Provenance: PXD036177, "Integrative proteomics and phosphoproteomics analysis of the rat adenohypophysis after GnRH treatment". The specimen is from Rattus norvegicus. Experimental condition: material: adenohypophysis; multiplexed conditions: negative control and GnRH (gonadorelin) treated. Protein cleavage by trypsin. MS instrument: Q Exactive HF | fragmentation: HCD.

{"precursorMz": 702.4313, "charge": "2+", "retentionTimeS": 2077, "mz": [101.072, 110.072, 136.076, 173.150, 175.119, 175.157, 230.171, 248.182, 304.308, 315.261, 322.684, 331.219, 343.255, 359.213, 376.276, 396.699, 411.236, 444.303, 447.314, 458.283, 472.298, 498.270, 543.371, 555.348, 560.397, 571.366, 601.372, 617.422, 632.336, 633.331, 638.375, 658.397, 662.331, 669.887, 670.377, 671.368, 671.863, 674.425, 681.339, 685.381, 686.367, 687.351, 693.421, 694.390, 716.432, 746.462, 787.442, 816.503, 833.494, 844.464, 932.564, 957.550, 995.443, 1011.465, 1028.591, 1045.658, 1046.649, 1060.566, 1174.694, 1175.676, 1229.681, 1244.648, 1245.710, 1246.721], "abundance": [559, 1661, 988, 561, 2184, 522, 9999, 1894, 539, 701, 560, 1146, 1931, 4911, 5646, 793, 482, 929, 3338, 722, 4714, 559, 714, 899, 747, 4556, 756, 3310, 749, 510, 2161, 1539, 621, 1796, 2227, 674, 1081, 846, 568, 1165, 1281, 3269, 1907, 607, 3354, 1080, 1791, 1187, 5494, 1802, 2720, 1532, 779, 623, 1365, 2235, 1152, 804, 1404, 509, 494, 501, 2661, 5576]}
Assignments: {"376.276": "y1", "447.314": "y2", "560.397": "y3", "617.422": "y4", "746.462": "y5", "833.494": "y6", "932.564": "y7", "1045.658": "y8", "359.213": "b1", "472.298": "b2", "571.366": "b3", "658.397": "b4", "787.442": "b5", "844.464": "b6", "957.550": "b7", "1028.591": "b8", "331.219": "a1", "444.303": "a2", "543.371": "a3", "693.421": "precursor-H2O^2", "230.171": "whole tag"}
Proposed peptide: [TMT6plex]-ELVSEGIAK[TMT6plex]
P(correct): 0.99
Alternative assignments: none in contention
Modified residues: a TMT 6/10/11-plex tag on the N-terminus and a TMT 6/10/11-plex tag on K9
Molecular formula: C57[13C]8H112N12[15N]2O19
Theoretical neutral mass: 1402.8437 Da
Error: +3.1 ppm
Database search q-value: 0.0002
Neutral mass: 1402.848 Da